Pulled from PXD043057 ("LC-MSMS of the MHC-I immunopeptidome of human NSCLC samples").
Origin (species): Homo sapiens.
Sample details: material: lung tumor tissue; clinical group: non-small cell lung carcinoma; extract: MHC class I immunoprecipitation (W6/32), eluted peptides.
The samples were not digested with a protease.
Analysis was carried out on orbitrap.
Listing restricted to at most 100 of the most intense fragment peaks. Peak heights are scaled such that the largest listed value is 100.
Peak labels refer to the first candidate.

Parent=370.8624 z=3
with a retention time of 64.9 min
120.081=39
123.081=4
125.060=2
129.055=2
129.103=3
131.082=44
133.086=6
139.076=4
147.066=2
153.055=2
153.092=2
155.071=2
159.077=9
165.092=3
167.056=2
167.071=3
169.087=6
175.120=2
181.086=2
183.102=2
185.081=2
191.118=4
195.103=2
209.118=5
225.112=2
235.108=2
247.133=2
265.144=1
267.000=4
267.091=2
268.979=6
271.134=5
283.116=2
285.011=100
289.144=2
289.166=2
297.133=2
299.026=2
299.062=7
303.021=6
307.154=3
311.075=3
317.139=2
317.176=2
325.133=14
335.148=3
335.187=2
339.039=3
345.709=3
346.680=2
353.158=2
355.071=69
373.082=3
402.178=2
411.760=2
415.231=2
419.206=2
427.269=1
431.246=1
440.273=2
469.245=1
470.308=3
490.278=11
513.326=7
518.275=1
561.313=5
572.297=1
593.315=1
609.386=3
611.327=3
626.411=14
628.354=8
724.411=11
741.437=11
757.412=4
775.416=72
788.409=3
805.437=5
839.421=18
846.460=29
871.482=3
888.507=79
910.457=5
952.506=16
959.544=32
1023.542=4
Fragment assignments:
* 345.71 = y5++
* 805.44 = y6
* 952.51 = y7
* 1023.54 = y8
* 159.08 = b2
* 289.14 = b5++
* 470.31 = y4-CH4SO
* 626.41 = y5-CH4SO
* 741.44 = y6-CH4SO
* 788.41 = y6-NH3
* 888.51 = y7-CH4SO
* 959.54 = y8-CH4SO
* 131.08 = a2
* 120.08 = immonium F
Peptide call: SAFDRVM[Oxidation]RL
Conf.: highly likely, 95%
Lower-ranked matches: none
Elemental formula: C47H79N15O14S; Theoretical neutral mass: 1109.5652 Da; Share of listed intensity explained: 34%; Backbone bonds with an ion: 5 of 8; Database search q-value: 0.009; Neutral mass: 1109.565 Da; Residues the ladder does not order: V6-L9